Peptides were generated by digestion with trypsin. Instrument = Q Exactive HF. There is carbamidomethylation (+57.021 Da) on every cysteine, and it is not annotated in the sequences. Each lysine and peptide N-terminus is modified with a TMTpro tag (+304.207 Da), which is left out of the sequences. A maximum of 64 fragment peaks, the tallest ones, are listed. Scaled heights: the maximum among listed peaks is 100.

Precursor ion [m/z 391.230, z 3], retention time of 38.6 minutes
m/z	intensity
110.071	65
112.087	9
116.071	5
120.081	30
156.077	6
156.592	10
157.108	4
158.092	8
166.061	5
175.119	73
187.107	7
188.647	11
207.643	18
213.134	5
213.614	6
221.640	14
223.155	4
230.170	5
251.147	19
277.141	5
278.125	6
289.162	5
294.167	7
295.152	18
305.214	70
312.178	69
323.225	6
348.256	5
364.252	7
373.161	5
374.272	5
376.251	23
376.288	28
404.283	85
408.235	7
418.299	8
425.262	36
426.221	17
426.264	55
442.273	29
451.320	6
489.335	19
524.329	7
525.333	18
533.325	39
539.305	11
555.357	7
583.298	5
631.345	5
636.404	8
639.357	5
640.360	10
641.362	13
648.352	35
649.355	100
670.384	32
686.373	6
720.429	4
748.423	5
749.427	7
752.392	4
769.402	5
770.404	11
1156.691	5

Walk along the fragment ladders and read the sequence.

The precursor appears at m/z 391.230 with charge 3+; its neutral mass is 1170.668 Da.

Take water plus a proton (19.018) as the start and read the y series from the C-terminus:
y1 175.119: +156.101 = R
y2 312.178: +137.059 = H
y3 425.262: +113.084 = L/I
y4 524.329: +99.067 = V
y5 639.357: +115.028 = D
MH+ exceeds the last y ion by 532.32, corresponding to possibly D + L/I, or E + V, or M + P, after taking off the terminal +304.21

b ions read from the N-terminal end; the starting point is a proton (1.007):
b1 404.283: +403.276 = V with the terminal +304.21
b2 533.325: +129.042 = E
b3 648.352: +115.027 = D

This spectrum was matched to VEDVLHR, which has a computed mass of 1170.668 Da. Caveat: nothing in these steps tells L from I.

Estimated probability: 0.99
Peak labels: 110.071 -> imm. H, 112.087 -> imm. R-NH3, 156.592 -> y2(2+), 157.108 -> y1-H2O, 158.092 -> y1-NH3, 175.119 -> y1, 213.134 -> y3(2+), 294.167 -> y2-H2O, 295.152 -> y2-NH3, 305.214 -> cleaved tag, 312.178 -> y2, 376.288 -> a1, 404.283 -> b1, 408.235 -> y3-NH3, 425.262 -> y3, 524.329 -> y4, 533.325 -> b2, 639.357 -> y5, 648.352 -> b3